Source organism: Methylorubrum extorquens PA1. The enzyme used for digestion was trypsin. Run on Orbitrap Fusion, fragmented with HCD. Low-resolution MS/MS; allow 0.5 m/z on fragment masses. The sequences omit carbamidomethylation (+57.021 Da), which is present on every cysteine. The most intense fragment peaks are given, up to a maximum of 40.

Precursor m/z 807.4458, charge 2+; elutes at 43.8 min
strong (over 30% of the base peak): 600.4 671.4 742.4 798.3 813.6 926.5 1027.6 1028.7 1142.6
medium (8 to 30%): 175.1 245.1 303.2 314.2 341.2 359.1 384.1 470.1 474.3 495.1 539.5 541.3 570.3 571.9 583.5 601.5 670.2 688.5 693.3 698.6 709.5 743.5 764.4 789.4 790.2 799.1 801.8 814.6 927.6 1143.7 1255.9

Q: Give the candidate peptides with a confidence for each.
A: {"LSGTLDTLAAAPAEKR": 0.99}

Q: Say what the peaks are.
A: 175.1 [y1], 303.2 [y2], 341.2 [b4-H2O], 359.1 [b4], 571.9 [y11²⁺], 600.4 [y5], 601.5 [y5 M+1], 670.2 [b7-H2O or y13-H2O²⁺], 671.4 [y6], 688.5 [b7], 698.6 [y14-H2O²⁺], 742.4 [y7], 743.5 [y7 M+1], 798.3 [prec-H2O²⁺], 813.6 [y8], 814.6 [y8 M+1], 926.5 [y9], 927.6 [y9 M+1], 1027.6 [y10], 1028.7 [y10 M+1], 1142.6 [y11], 1143.7 [y11 M+1], 1255.9 [y12]

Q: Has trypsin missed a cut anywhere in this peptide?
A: 1 left uncut: after K15.